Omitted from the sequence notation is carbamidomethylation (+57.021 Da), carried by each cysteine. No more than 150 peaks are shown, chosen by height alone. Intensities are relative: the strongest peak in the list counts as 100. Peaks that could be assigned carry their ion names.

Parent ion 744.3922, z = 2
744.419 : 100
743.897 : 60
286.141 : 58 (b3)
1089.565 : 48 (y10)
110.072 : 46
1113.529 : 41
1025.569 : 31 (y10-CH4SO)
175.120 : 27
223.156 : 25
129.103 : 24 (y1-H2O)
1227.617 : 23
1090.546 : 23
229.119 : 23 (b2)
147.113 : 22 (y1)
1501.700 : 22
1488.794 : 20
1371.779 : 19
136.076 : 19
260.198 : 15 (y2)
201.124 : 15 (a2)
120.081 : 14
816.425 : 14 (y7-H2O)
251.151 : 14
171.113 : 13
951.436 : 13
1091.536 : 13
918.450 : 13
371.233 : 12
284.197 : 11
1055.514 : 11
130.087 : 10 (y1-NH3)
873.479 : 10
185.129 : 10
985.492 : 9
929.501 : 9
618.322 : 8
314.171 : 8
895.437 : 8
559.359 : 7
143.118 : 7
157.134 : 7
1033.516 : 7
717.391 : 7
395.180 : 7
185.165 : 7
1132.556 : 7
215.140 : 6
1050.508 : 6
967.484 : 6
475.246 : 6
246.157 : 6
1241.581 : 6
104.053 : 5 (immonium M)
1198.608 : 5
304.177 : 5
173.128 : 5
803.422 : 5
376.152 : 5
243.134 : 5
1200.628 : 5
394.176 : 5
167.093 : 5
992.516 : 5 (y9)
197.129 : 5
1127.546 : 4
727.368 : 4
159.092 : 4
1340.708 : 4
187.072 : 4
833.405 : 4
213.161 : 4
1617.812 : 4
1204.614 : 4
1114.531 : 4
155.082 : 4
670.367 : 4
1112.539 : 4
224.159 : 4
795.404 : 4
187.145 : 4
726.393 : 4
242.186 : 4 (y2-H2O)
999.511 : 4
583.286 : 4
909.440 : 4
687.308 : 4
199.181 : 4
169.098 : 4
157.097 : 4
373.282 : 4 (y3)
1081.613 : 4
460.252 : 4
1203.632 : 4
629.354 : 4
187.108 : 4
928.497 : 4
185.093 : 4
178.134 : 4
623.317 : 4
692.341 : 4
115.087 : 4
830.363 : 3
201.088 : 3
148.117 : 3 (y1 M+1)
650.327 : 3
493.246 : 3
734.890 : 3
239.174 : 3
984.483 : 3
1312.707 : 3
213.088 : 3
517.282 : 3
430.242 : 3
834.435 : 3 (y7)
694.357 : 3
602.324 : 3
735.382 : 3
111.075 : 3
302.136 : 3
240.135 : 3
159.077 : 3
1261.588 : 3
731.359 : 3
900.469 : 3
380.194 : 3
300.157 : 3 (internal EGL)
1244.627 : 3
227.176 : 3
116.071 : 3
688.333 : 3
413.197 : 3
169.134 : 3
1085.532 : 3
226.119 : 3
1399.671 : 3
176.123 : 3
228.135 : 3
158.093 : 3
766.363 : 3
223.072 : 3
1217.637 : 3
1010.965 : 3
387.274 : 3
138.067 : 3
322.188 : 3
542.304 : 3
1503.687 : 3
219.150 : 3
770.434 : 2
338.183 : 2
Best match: VEGLPSAM(ox)ANELLK
Chance of being right: 99%
Formula: C64H110N16O22S
Theoretical neutral mass: 1486.7701 Da
Error: -0.2 ppm
Bonds covered: 8 of 13
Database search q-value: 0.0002
Species: Streptomyces rimosus
Stretches of unproven order: V1-E2, S6-A7, M8-E11

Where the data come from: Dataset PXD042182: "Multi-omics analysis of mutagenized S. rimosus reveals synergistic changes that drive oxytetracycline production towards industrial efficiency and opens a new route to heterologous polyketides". The sample material stems from Streptomyces rimosus subsp. rimosus. Experimental condition: material: cells. Proteolytic enzyme: trypsin. Note that the instrument was Q Exactive HF. Processing: isotope clusters collapsed and converted to charge 1; other peaks left as measured.